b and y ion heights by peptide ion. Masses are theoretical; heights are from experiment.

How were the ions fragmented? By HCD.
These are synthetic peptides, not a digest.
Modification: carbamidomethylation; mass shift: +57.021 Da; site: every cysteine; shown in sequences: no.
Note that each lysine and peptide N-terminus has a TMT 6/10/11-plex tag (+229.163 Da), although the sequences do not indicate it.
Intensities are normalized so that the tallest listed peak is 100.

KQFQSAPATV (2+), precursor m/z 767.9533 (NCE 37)
(118.086,2) y1
(219.134,30) y2
(290.171,4) y3
(387.224,26) y4
(458.261,2) y5
(539.326,100) b5^2
(574.845,91) b6^2
(587.428,10) b1
(623.371,11) b7^2
(658.890,24) b8^2
(709.414,5) b9^2
(715.487,6) b2
(862.555,4) b3
(990.614,9) b4
(1077.646,15) b5
(1148.683,13) b6

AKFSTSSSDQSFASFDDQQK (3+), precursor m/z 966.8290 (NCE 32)
(376.276,32) y1
(504.334,23) y2
(540.826,5) b6^2
(584.342,9) b7^2
(627.858,9) b8^2
(632.393,32) y3
(685.372,100) b9^2
(747.420,23) y4
(749.401,50) b10^2
(792.917,77) b11^2
(862.447,32) y5
(866.451,45) b12^2
(901.970,41) b13^2
(945.486,32) b14^2
(1009.515,27) y6
(1076.534,5) b16^2
(1096.547,36) y7
(1167.584,23) y8
(1314.653,9) y9

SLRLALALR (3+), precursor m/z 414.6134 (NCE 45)
(175.119,100) y1
(288.203,12) y2
(293.697,31) b3^2
(317.202,60) b1
(350.239,8) b4^2
(359.240,25) y3
(385.758,24) b5^2
(406.777,1) y7^2
(430.286,30) b2
(442.300,12) b6^2
(463.319,2) y8^2
(472.324,23) y4
(477.819,3) b7^2
(543.361,36) y5
(586.387,3) b3
(656.445,23) y6
(699.471,6) b4
(770.509,10) b5
(883.593,4) b6

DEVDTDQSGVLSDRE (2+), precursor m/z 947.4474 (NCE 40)
(304.162,100) y2
(345.197,66) b1
(419.188,7) y3
(474.240,67) b2
(506.221,10) y4
(573.308,23) b3
(619.305,7) y5
(688.335,53) b4
(718.373,3) y6
(775.394,7) y7
(789.383,8) b5
(862.427,9) y8
(873.921,3) b14^2
(904.410,34) b6
(990.485,33) y9
(1032.468,6) b7
(1105.512,3) y10
(1119.500,4) b8
(1176.522,10) b9
(1206.560,17) y11
(1275.590,4) b10
(1321.587,3) y12
(1420.655,3) y13
(1549.698,2) y14

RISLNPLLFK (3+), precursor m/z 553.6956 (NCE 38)
(193.639,2) b1^2
(293.697,4) b3^2
(350.239,5) b4^2
(376.276,40) y1
(386.271,2) b1
(407.261,65) b5^2
(423.786,4) y5^2
(455.787,100) b6^2
(512.329,55) b7^2
(523.344,85) y2
(568.871,20) b8^2
(636.428,75) y3
(642.406,2) b9^2
(699.471,4) b4
(749.512,11) y4
(813.514,32) b5
(846.565,13) y5
(1023.651,5) b7
(1136.735,2) b8

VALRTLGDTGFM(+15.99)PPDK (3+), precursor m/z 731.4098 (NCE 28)
(294.681,6) y3^2
(329.239,6) b1
(343.208,88) y4^2
(376.276,53) y1
(416.725,12) y5^2
(491.303,6) y2
(528.324,100) b8^2
(588.355,29) y3
(607.359,6) b10^2
(680.893,35) b11^2
(685.408,82) y4
(754.411,82) b12^2
(908.977,12) b15^2
(1137.581,6) y8

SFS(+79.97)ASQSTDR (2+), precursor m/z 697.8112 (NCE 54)
(175.119,100) y1
(290.146,9) y2
(317.202,45) b1
(391.194,5) y3
(464.271,16) b2
(478.226,4) y4
(606.284,1) y5
(693.316,2) y6
(764.353,2) y7

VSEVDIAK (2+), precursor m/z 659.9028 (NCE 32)
(329.239,77) b1
(376.276,61) y1
(416.271,21) b2
(447.313,39) y2
(545.313,51) b3
(560.397,96) y3
(644.382,42) b4
(675.424,27) y4
(759.409,100) b5
(774.492,41) y5
(872.493,31) b6
(903.535,17) y6
(943.530,24) b7
(990.567,77) y7

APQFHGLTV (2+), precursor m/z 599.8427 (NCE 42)
(110.071,100) Imm-H
(219.134,9) y2
(301.207,31) b1
(398.260,4) b2
(405.727,37) b5^2
(434.237,45) b6^2
(490.779,2) b7^2
(526.319,47) b3
(673.387,46) b4
(810.446,1) b5

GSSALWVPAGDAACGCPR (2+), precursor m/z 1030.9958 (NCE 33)
(175.119,6) y1
(272.172,13) y2
(287.192,10) b1
(374.224,14) b2
(432.202,3) y3
(461.256,23) b3
(489.224,6) y4
(532.293,65) b4
(566.237,2) y11^2
(645.377,100) b5
(649.254,4) y5
(720.292,3) y6
(791.329,61) y7
(831.456,85) b6
(906.356,2) y8
(930.525,69) b7
(963.377,5) y9
(1034.414,4) y10
(1098.615,2) b9
(1131.467,80) y11
(1230.535,16) y12
(1270.663,5) b11
(1416.615,11) y13
(1529.699,3) y14

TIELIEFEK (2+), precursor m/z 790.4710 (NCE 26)
(331.218,55) b1
(376.276,93) y1
(444.302,64) b2
(505.318,40) y2
(573.345,95) b3
(652.387,86) y3
(686.429,86) b4
(799.513,100) b5
(894.513,74) y5
(928.555,82) b6
(1007.597,73) y6
(1075.624,30) b7
(1136.640,66) y7
(1204.666,63) b8
(1249.724,53) y8